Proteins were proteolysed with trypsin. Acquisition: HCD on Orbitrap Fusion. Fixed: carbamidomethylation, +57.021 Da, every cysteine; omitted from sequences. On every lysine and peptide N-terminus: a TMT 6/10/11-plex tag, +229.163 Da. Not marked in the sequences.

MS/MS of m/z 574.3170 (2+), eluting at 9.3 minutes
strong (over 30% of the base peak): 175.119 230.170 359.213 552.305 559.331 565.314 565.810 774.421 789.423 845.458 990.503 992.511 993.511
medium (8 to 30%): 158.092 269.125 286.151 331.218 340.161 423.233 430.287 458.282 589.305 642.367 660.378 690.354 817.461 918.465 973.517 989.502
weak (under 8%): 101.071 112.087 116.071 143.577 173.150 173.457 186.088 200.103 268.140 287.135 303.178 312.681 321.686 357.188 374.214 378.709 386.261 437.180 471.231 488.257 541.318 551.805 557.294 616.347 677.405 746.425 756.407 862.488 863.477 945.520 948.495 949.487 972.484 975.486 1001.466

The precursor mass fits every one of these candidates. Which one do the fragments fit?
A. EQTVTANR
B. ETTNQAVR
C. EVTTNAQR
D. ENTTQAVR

C fits best.

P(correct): 0.99
Peak identities:
101.071 Q immonium
112.087 R-NH3 immonium
158.092 y1-NH3
175.119 y1
186.088 internal NA
200.103 internal AQ
230.170 tag ion
269.125 internal TNA-H2O
286.151 y2-NH3
287.135 internal TNA
303.178 y2
331.218 a1
357.188 y3-NH3
359.213 b1
374.214 y3
430.287 a2
458.282 b2
471.231 y4-NH3
488.257 y4
541.318 b3-H2O
559.331 b3
565.314 p-H2O++
565.810 p-H2O++ M+1
589.305 y5
642.367 b4-H2O
660.378 b4
690.354 y6
746.425 a5
756.407 b5-H2O
774.421 b5
789.423 y7
817.461 a6
845.458 b6
945.520 a7
973.517 b7